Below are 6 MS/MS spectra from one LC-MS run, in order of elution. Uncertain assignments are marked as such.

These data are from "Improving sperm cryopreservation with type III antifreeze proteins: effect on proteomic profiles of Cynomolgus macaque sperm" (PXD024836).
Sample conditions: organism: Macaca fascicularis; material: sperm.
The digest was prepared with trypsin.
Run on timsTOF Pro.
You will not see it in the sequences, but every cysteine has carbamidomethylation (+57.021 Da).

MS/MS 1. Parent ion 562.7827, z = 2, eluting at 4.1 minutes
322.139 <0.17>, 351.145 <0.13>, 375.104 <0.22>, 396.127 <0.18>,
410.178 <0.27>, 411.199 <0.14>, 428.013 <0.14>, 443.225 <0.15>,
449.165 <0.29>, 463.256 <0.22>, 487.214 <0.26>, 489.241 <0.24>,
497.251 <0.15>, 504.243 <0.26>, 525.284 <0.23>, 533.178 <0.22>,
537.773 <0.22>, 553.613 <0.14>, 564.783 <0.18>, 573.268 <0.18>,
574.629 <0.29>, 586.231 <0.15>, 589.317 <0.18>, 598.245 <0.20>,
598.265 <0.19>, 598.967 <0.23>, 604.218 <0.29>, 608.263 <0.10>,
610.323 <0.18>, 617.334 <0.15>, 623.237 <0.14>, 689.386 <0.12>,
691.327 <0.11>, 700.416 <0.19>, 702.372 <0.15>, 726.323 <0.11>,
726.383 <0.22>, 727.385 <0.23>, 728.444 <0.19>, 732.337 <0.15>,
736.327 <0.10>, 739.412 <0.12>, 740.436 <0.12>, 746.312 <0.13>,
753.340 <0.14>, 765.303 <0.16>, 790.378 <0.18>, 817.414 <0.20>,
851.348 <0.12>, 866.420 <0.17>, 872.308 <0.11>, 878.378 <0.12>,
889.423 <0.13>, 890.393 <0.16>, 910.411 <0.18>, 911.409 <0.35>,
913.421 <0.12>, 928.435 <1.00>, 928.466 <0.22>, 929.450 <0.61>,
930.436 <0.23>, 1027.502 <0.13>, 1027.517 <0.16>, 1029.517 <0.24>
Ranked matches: {"PVSDHEATLR": 0.70}
Neutral mass: 1123.551 Da
What each peak is: 726.383 = y6, 928.435 = y8, 1027.517 = y9, 736.327 = b7, 911.409 = y8-NH3, 410.178 = b8-H2O²⁺

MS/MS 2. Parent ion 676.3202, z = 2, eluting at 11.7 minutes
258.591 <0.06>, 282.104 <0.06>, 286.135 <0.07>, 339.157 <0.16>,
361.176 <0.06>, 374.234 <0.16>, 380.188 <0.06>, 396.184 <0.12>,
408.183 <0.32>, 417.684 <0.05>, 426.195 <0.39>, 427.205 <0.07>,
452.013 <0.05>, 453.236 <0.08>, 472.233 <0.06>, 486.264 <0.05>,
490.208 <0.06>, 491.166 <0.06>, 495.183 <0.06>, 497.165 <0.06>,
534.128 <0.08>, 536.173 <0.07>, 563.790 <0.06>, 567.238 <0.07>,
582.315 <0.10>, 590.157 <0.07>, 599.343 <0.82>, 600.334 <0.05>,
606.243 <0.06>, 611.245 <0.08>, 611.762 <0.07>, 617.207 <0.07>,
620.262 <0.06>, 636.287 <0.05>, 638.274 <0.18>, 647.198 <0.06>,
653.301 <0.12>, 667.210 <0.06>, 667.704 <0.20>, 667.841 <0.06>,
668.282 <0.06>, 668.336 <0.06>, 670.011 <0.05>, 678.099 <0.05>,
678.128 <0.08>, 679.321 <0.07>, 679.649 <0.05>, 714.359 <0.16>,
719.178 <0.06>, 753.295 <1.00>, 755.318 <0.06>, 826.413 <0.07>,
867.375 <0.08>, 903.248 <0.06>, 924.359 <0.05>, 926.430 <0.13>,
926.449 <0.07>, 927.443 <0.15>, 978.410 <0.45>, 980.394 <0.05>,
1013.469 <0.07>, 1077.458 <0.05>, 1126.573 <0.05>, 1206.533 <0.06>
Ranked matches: {"QD[-18.0106]LSPDDPQVQK": 0.30}
Neutral mass: 1350.626 Da
What each peak is: 374.234 = y3, 599.343 = y5, 714.359 = y6, 926.449 = y8, 1013.469 = y9, 1126.573 = y10, 563.790 = y10²⁺, 426.195 = b4, 638.274 = b6, 753.295 = b7, 978.410 = b9, 1077.458 = b10, 582.315 = y5-NH3, 1206.533 = y11-NH3, 408.183 = b4-H2O, 620.262 = b6-H2O

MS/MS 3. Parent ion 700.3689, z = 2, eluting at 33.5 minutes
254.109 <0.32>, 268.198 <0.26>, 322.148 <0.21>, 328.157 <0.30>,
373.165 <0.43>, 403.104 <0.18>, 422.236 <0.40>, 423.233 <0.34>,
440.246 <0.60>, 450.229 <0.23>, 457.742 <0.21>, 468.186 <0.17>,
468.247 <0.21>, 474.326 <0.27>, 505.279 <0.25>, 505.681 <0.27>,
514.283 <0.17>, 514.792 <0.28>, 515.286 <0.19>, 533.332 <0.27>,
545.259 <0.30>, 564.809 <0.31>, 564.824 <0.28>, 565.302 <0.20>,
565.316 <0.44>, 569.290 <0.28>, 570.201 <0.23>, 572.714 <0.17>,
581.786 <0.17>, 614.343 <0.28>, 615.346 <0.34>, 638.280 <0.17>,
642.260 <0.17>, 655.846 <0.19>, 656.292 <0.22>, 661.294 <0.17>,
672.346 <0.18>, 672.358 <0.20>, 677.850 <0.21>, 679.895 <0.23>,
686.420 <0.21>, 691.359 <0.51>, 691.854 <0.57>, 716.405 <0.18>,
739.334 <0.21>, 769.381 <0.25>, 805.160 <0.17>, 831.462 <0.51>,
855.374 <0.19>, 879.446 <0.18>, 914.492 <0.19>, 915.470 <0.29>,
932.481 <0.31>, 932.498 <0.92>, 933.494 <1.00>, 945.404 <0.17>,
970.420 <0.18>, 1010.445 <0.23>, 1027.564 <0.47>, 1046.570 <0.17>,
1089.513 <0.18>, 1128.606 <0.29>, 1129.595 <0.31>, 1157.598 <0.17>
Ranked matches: unknown
Neutral mass: 1398.723 Da

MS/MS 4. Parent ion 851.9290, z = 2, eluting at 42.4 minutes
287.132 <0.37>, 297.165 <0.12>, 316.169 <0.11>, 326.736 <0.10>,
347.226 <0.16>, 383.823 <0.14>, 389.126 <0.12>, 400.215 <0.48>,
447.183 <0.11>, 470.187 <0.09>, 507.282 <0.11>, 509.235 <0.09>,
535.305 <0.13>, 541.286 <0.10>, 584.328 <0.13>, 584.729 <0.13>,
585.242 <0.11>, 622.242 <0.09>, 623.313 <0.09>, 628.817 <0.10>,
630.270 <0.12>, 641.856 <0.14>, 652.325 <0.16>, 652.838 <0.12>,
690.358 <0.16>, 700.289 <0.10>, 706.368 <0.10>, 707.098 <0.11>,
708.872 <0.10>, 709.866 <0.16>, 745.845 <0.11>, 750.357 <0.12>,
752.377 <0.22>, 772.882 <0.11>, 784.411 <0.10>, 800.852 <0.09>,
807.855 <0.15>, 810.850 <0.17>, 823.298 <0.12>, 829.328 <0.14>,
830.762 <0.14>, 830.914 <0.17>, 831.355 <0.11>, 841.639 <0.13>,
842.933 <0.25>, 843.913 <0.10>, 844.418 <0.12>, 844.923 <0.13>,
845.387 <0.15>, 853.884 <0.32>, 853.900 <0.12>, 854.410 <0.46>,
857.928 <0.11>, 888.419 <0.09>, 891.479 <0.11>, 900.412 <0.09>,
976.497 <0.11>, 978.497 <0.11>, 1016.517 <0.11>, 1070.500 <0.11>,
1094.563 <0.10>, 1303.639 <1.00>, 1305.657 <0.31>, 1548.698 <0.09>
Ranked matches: {"TGQIPTEEQVSWLSK": 0.60}
Neutral mass: 1701.843 Da
What each peak is: 347.226 = y3, 976.497 = y8, 1303.639 = y11, 652.325 = y11²⁺, 708.872 = y12²⁺, 287.132 = b3, 400.215 = b4, 585.242 = int PTEEQ

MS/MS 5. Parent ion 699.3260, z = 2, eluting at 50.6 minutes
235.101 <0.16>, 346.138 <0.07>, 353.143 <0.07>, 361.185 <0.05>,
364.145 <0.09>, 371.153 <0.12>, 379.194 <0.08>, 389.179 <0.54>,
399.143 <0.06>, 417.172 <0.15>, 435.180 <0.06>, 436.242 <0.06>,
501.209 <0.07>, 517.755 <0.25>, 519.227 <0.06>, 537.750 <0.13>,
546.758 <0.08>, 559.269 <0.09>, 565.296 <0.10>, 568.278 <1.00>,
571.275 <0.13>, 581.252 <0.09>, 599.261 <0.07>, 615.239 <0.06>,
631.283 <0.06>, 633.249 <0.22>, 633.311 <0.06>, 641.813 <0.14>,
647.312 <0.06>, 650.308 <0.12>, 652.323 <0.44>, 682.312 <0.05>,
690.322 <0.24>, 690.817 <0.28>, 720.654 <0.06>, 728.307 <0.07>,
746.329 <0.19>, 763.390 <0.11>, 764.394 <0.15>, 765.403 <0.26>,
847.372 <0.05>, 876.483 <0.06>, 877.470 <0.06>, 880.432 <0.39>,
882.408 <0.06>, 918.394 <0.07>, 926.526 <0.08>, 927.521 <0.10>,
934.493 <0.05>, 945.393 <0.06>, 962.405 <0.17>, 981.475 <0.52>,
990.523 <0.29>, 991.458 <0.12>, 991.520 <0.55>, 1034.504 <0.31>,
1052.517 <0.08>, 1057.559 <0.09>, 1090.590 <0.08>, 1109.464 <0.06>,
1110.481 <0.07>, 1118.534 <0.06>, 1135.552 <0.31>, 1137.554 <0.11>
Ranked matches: {"DFT[-18.0106]ATDLSEFAAK": 0.35, "DFTAT[-18.0106]DLSEFAAK": 0.35}
Same sequence; the site is what is uncertain.
Neutral mass: 1396.637 Da
What each peak is (top candidate): 565.296 = y5, 652.323 = y6, 765.403 = y7, 880.432 = y8, 981.475 = y9, 1052.517 = y10, 1135.552 = y11, 568.278 = y11²⁺, 641.813 = y12²⁺, 346.138 = b3, 417.172 = b4, 633.249 = b6, 746.329 = b7, 962.405 = b9, 1109.464 = b10, 1034.504 = y10-H2O, 517.755 = y10-H2O²⁺, 1118.534 = y11-NH3, 559.269 = y11-H2O²⁺, 633.311 = y12-NH3²⁺, 615.239 = b6-H2O, 728.307 = b7-H2O, 235.101 = a2, 389.179 = a4, 690.322 = p-H2O²⁺, 690.817 = p-NH3²⁺, 364.145 = int SEF, 371.153 = int T[-18.0106]ATD, 435.180 = int SEFA

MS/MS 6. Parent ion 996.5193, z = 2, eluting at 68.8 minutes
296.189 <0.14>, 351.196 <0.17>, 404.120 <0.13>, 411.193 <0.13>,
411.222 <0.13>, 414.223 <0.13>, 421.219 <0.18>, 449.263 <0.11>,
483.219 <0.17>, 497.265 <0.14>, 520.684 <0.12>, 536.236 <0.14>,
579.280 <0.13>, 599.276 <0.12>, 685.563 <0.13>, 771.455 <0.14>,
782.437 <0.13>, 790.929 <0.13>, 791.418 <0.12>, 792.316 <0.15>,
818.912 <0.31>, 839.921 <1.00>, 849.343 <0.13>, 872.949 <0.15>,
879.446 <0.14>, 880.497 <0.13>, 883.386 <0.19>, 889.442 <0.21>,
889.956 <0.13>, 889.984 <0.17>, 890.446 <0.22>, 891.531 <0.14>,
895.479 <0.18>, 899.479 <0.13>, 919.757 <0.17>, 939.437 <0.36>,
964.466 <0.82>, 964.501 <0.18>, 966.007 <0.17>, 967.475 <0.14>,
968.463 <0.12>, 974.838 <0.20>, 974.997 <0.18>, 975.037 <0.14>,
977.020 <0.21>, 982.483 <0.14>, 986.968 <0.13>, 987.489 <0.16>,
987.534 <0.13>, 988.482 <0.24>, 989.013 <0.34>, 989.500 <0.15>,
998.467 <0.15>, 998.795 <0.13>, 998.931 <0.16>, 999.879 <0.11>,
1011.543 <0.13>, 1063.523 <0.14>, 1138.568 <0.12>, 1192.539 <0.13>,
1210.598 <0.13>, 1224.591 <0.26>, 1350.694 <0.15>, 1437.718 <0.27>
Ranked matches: {"LTVPAEK[+43.0058]FVPEVDTFTR": 0.40}
Neutral mass: 1991.024 Da
What each peak is: 964.466 = y8, 1063.523 = y9, 1210.598 = y10, 839.921 = y14²⁺, 889.442 = y15²⁺, 782.437 = b7, 296.189 = b3-H2O, 1011.543 = b9-NH3